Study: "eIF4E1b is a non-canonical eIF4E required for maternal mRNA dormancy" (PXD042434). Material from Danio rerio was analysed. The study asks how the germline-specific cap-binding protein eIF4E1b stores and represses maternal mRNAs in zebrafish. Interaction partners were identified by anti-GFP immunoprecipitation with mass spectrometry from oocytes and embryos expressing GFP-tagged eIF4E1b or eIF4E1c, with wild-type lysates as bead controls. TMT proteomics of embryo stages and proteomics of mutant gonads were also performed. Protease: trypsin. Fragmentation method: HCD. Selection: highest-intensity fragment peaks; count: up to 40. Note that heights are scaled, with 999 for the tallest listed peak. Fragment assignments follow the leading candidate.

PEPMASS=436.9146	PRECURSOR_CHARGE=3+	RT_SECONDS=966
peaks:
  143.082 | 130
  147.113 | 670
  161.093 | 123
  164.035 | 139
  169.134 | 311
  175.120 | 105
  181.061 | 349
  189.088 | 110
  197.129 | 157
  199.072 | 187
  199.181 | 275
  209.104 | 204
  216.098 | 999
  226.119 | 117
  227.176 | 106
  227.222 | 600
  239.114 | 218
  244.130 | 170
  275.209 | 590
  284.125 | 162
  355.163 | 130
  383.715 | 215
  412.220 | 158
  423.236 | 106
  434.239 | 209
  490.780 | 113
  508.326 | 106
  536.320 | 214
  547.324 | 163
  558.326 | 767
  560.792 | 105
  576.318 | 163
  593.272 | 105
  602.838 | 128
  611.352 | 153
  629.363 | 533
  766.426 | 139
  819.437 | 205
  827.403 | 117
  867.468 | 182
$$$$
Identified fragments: y1+ (147.113), y2+ (275.209), y5+ (558.326), y6+ (629.363), y7+ (766.426), y7++ (383.715), y8+ (867.468), y8++ (434.239), y9++ (490.780), y10++ (547.324), y11++ (611.352), b2+ (216.098), y11-NH3++ (602.838), b2-NH3+ (199.072), internal LL-CO (199.181), internal HA (209.104), internal LL (227.176), internal TH (239.114), internal DK (244.130), internal PAD (284.125), internal APAD (355.163), internal PADK (412.220), internal LTHA (423.236)
Likeliest peptide: SQLLTHAPADKK
How sure: high
Modifications: none; Calculated mass: 1307.7197 Da; Mass error: +1.7 ppm; Backbone bonds with an ion: 9 of 11; Species: Danio rerio; Observed mass: 1307.722 Da